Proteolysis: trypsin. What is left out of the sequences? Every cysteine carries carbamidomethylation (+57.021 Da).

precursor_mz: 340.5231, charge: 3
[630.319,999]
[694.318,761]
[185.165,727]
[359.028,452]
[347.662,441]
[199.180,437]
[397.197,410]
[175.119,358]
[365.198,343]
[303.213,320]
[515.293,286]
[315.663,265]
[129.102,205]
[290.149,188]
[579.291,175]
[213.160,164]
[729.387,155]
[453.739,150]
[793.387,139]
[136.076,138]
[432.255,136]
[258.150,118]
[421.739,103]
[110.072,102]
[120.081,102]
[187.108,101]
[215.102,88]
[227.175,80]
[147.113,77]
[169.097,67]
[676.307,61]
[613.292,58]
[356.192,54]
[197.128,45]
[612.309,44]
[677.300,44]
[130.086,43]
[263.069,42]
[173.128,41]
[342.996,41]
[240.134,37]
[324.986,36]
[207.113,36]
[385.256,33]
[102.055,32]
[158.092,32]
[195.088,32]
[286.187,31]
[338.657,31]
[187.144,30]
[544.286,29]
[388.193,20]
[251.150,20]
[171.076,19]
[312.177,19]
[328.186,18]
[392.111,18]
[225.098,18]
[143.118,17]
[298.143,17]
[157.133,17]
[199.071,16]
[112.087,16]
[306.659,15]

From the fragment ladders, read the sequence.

For precursor m/z 340.5231 and charge 3+: neutral mass 1018.547 Da.

From the C-terminus, the y series, with water plus one proton (19.018) as its origin:
y1 175.119: +156.101 = R
y2 303.213: +128.094 = K
y3 432.255: +129.042 = E
y4 579.291: +147.036 = M(+15.99)
y5 694.318: +115.027 = D
y6 793.387: +99.069 = V
Step from the last y ion to MH+: 226.17 = maybe L/I + L/I

Combined: <226.17>VDM(+15.99)EKR. These steps give only the mass of each gap.

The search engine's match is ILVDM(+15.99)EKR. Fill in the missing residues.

IL accounts for the 226.17 gap (calc. 226.168).
Calculated mass 1018.548 Da; observed 1018.547 Da.

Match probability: 99%
Marked peaks: 102.06: imm(E), 112.09: imm(R-NH3), 158.09: y1-NH3, 175.12: y1, 185.17: internal LV-CO, 187.11: internal VD-CO, 199.18: a2, 213.16: internal LV, 215.10: internal VD, 227.18: b2, 258.15: y4-CH4SO^2+, 263.07: internal DM(+15.99), 286.19: y2-NH3, 290.15: y4^2+, 303.21: y2, 315.66: y5-CH4SO^2+, 328.19: internal LVD, 338.66: y5-H2O^2+, 347.66: y5^2+, 365.20: y6-CH4SO^2+, 388.19: y6-H2O^2+, 392.11: internal DM(+15.99)E, 397.20: y6^2+, 421.74: y7-CH4SO^2+, 432.26: y3, 453.74: y7^2+, 515.29: y4-CH4SO, 579.29: y4, 630.32: y5-CH4SO, 676.31: y5-H2O, 694.32: y5, 729.39: y6-CH4SO, 793.39: y6